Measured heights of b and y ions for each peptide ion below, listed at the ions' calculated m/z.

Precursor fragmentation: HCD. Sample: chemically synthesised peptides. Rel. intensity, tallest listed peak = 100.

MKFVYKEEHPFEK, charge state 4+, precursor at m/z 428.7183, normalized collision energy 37
<pre>
147.1128 (56) "y1"
260.1427 (18) "b2"
260.6419 (44) "y4^2"
276.1554 (39) "y2"
329.1714 (3) "y5^2"
407.2112 (21) "b3"
423.2238 (48) "y3"
520.2766 (100) "y4"
522.2615 (19) "y8^2"
603.7931 (6) "y9^2"
653.3273 (3) "y10^2"
657.3355 (10) "y5"
726.8615 (2) "y11^2"
786.3781 (18) "y6"
915.4207 (20) "y7"
1043.5156 (10) "y8"
1206.5790 (5) "y9"
</pre>

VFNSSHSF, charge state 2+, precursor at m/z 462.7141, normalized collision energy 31
<pre>
166.0863 (35) "y1"
247.1441 (34) "b2"
390.1772 (49) "y3"
477.2092 (24) "y4"
564.2413 (41) "y5"
678.2842 (100) "y6"
825.3526 (47) "y7"
</pre>

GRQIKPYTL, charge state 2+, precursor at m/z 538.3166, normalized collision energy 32
<pre>
132.1019 (4) "y1"
214.1299 (8) "b2"
233.1496 (25) "y2"
340.7137 (21) "b6^2"
342.1884 (7) "b3"
396.2129 (3) "y3"
422.2454 (32) "b7^2"
455.2725 (29) "b4"
472.7693 (17) "b8^2"
493.2657 (18) "y4"
583.3674 (100) "b5"
621.3607 (4) "y5"
680.4202 (3) "b6"
843.4835 (21) "b7"
</pre>

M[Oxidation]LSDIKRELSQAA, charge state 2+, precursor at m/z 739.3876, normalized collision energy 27
<pre>
261.1267 (50) "b2"
376.1827 (17) "y4"
463.1857 (33) "b4"
609.3279 (33) "y11^2"
659.3452 (50) "b11^2"
694.8638 (100) "b12^2"
774.4105 (33) "y7"
902.5054 (33) "y8"
1015.5895 (33) "y9"
1102.5925 (33) "b9"
1130.6165 (17) "y10"
1217.6484 (50) "y11"
</pre>

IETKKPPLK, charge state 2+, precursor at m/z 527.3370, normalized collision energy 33
<pre>
147.1128 (23) "y1"
243.1339 (38) "b2"
260.1969 (5) "y2"
344.1816 (5) "b3"
349.2158 (1) "b6^2"
355.7498 (4) "y6^2"
357.2496 (10) "y3"
397.7422 (2) "b7^2"
406.2737 (37) "y7^2"
454.3024 (100) "y4"
470.7949 (17) "y8^2"
582.3973 (29) "y5"
600.3715 (8) "b5"
697.4243 (3) "b6"
710.4923 (13) "y6"
794.4771 (7) "b7"
811.5400 (53) "y7"
907.5612 (6) "b8"
940.5826 (14) "y8"
</pre>

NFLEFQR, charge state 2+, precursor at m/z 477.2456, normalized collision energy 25
<pre>
175.1190 (4) "y1"
262.1186 (26) "b2"
303.1775 (4) "y2"
346.6899 (2) "y5^2"
375.2027 (15) "b3"
420.2242 (4) "y6^2"
450.2459 (22) "y3"
504.2453 (1) "b4"
579.2885 (56) "y4"
692.3726 (100) "y5"
839.4410 (4) "y6"
</pre>